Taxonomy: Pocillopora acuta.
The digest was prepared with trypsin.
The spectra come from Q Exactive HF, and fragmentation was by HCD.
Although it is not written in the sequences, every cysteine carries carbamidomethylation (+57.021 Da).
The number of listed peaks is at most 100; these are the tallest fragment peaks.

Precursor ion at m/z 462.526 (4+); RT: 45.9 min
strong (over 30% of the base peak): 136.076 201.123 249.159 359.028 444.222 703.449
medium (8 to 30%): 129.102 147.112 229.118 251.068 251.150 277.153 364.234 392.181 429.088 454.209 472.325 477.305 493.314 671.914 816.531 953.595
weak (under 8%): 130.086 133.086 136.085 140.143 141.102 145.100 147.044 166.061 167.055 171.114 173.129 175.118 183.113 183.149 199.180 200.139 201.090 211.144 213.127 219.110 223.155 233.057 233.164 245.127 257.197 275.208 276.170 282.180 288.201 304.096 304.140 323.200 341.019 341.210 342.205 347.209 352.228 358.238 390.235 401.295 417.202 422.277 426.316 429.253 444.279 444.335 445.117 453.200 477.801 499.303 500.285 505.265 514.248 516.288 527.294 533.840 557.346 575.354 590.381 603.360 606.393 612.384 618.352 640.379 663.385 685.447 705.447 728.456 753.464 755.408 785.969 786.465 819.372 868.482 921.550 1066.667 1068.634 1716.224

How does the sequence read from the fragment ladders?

In neutral form, the 4+ precursor at m/z 462.526 has a mass of 1846.075 Da.

Series: y; read from: C-terminus; start: water plus a proton (19.018):
y1 147.112: +128.094 = K
y2 275.208: +128.096 = K
y3 422.277: +147.069 = F
y4 493.314: +71.037 = A
y5 606.393: +113.079 = L/I
y6 703.449: +97.056 = P
y7 816.531: +113.082 = L/I
y8 953.595: +137.064 = H
y9 1066.667: +113.072 = L/I
The gap from the last y ion to the whole peptide (MH+) is 780.42, which corresponds to an unresolved gap

b ladder (N-terminus first), start = proton (1.007):
b2 277.153: +276.146 = a gap consistent with L/I + Y
b3 392.181: +115.028 = D
b4 505.265: +113.084 = L/I

Joining the ladders at b 505.265 and y 1066.667: 276.16 = a gap consistent with L/I + Y

Result: (276.146 Da)DL(276.16 Da)LHLPLAFKK, incomplete where a mass is shown. Mass does not tell L from I, so L stands for either.

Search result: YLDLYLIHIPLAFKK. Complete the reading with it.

YL accounts for the 276.146 gap (calc. 276.147).
YL accounts for the 276.16 gap (calc. 276.147).
The whole peptide comes to 1846.076 Da, against 1846.075 measured.

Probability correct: 0.99
Peaks accounted for:
147.112,y1
275.208,y2
422.277,y3
493.314,y4
606.393,y5
703.449,y6
352.228,y6++
816.531,y7
953.595,y8
477.305,y8++
1066.667,y9
533.840,y9++
590.381,y10++
671.914,y11++
728.456,y12++
785.969,y13++
277.153,b2
392.181,b3
505.265,b4
129.102,y1-H2O
130.086,y1-NH3
257.197,y2-H2O
249.159,a2
183.149,int(IP-CO)
201.123,int(LD-CO)
211.144,int(IP)
219.110,int(AF)
223.155,int(IH-CO)
229.118,int(LD)
251.150,int(IH)
276.170,int(FK)
282.180,int(PLA)
347.209,int(AFK)
364.234,int(LIH)
390.235,int(LYL)
527.294,int(YLIH)
557.346,int(PLAFK)
136.076,immonium Y
786.465,y13++ iso1